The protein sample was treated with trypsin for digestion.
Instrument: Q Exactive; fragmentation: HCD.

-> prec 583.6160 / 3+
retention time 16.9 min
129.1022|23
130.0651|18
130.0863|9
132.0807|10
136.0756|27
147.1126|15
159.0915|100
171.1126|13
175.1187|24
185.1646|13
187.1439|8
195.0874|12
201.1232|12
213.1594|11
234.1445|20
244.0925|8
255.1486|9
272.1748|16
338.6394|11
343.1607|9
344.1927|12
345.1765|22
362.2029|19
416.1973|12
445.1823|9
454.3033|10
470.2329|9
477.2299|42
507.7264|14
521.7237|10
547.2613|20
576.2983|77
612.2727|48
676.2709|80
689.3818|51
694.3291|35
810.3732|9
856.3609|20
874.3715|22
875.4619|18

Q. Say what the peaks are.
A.
* 147.11 = y1
* 234.14 = y2
* 362.20 = y3
* 477.23 = y4
* 576.30 = y5
* 689.38 = y6
* 875.46 = y7
* 676.27 = b5
* 338.64 = b5^2+
* 874.37 = b7
* 129.10 = y1-H2O
* 130.09 = y1-NH3
* 344.19 = y3-H2O
* 345.18 = y3-NH3
* 612.27 = b5-CH4SO
* 810.37 = b7-CH4SO
* 856.36 = b7-H2O
* 521.72 = b8-H2O^2+
* 185.16 = internal IV-CO
* 213.16 = internal IV
* 244.09 = internal DQ
* 343.16 = internal VDQ
* 159.09 = immonium W

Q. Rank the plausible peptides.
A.
* M(ox)RQEDPTWIVDQSK (99%)